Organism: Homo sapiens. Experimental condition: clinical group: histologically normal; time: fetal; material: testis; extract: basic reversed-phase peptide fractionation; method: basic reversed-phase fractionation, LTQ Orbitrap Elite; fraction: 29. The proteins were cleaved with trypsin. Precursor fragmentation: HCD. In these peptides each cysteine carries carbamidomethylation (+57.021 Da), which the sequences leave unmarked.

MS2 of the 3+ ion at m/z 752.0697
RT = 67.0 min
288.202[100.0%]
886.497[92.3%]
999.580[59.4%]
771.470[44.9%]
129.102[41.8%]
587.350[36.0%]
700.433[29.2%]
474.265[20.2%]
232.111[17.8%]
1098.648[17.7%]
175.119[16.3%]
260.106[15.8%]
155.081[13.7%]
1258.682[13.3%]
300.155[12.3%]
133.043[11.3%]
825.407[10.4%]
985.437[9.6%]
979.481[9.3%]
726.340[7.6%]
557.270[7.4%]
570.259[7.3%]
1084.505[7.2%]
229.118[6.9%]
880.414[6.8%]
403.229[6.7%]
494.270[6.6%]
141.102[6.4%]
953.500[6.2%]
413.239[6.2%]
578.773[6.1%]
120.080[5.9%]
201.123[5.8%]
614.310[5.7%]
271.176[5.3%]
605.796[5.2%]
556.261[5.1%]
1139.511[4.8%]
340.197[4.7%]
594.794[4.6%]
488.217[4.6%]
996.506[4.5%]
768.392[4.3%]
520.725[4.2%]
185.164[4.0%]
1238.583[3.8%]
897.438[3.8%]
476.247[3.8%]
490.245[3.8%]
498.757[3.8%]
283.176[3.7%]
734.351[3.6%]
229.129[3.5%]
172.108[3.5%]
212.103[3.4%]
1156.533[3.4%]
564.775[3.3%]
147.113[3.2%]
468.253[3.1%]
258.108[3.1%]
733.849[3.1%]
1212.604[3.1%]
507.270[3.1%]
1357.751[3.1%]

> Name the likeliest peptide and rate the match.
[Carbamyl]-KGPGKQEEVCVIDALLADIR (prob. 0.99)

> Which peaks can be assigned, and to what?
* 288.20 = y2
* 886.50 = y8
* 999.58 = y9
* 771.47 = y7
* 587.35 = y5
* 700.43 = y6
* 474.27 = y4
* 232.11 = internal-VC-CO
* 1098.65 = y10
* 175.12 = y1
* 260.11 = internal-VC
* 155.08 = b3-NH3++
* 1258.68 = y11
* 300.16 = internal-IDA
* 133.04 = imm. C(cam)
* 979.48 = b9-NH3
* 570.26 = b10-NH3++
* 229.12 = internal-EV
* 880.41 = b8-NH3
* 403.23 = y3
* 494.27 = b5-NH3
* 413.24 = internal-IDAL
* 578.77 = b10++
* 201.12 = internal-EV-CO
* 271.18 = y2-NH3
* 1139.51 = b10-NH3
* 340.20 = internal-GPGK
* 488.22 = internal-EVCV
* 996.51 = b9
* 768.39 = b7
* 1238.58 = b11-NH3
* 897.44 = b8
* 490.25 = b9-NH3++
* 498.76 = b9++
* 283.18 = internal-PGK
* 734.35 = b13-NH3++ iso1
* 229.13 = b2
* 172.11 = b1
* 212.10 = b2-NH3
* 1156.53 = b10
* 258.11 = internal-QE
* 733.85 = b13-NH3++
* 1357.75 = y12

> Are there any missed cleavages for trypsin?
Uncut after K1 and K5; total 2.

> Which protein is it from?
Inverted formin-2 (INF2, Q27J81), residues 962 to 981.